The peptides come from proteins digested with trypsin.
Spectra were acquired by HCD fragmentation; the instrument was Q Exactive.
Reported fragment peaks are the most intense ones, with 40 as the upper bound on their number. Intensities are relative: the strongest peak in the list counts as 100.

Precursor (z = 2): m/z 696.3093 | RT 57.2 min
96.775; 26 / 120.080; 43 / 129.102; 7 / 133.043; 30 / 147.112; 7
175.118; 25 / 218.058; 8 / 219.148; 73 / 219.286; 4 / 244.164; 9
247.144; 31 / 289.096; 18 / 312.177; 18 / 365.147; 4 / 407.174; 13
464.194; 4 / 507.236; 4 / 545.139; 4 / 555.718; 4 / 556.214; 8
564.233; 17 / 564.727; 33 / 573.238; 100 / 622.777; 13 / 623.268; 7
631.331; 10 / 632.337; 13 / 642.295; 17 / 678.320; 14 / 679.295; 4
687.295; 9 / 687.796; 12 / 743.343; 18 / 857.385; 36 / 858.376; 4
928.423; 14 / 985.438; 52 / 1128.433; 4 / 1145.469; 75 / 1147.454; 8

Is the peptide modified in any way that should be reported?
Yes, it has carbamidomethylation on C3.

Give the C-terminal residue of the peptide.
R = arginine.

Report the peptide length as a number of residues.
It has 12 residues.

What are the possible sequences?
FVC(+57.02)GANTSNEHR (99%)

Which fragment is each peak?
573.24  y10^2
1145.47  y10
219.15  a2
985.44  y9
120.08  imm. F
857.39  y7
564.73  y10-NH3^2
247.14  b2
133.04  imm. C(cam)
175.12  y1
743.34  y6
289.10  int C(+57.02)GA
312.18  y2
564.23  y10-H2O^2
642.30  y5
928.42  y8
622.78  y11^2
407.17  b3
687.80  parent-NH3^2
687.30  parent-H2O^2
218.06  int C(+57.02)G
464.19  b4
1128.43  y10-NH3